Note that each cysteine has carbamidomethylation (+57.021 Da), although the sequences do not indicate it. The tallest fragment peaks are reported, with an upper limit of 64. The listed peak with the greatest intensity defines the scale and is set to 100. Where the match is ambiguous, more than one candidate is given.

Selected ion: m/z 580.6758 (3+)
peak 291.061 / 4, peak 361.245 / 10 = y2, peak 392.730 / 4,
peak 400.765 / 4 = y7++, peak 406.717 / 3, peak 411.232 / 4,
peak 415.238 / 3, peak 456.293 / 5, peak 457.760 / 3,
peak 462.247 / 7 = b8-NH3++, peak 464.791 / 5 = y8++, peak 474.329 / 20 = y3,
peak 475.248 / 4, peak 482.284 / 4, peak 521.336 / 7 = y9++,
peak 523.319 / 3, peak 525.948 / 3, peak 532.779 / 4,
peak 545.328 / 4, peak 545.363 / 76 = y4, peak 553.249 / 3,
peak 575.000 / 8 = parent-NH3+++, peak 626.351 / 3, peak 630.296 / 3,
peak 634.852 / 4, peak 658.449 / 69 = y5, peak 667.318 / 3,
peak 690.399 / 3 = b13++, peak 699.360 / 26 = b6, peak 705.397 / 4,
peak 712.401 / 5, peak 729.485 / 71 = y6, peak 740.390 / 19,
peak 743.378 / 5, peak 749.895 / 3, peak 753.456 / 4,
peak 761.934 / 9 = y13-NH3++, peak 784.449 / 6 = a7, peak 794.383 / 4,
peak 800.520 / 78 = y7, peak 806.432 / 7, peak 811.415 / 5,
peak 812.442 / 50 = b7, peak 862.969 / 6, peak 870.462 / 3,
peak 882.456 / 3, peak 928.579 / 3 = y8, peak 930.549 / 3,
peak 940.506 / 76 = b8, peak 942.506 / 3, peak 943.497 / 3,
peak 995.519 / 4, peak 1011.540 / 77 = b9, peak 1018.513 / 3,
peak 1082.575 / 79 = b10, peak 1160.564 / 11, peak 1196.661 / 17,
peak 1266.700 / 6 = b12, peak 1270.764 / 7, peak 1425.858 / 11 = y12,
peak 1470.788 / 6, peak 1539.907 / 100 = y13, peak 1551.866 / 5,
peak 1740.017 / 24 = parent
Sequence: SINRPMLQAAIALK(+86.04)K
Assignment confidence: 90%
Calculated monoisotopic mass: 1739.0128 Da
Matched intensity: 81%
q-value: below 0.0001
Protein: Bifunctional epoxide hydrolase 2 (Ephx2, P34914)
Organism: Mus musculus
Neutral mass: 1739.006 Da

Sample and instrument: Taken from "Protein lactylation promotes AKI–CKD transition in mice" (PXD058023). Origin (species): Mus musculus. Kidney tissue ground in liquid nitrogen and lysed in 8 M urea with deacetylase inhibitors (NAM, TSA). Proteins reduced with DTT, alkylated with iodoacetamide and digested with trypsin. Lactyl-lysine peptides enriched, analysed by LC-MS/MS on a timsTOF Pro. Sample conditions: material: kidney. The enzyme used for digestion was trypsin. What were the spectra measured on? timsTOF Pro. Fragments with a clear isotope pattern were recalculated as singly charged ions.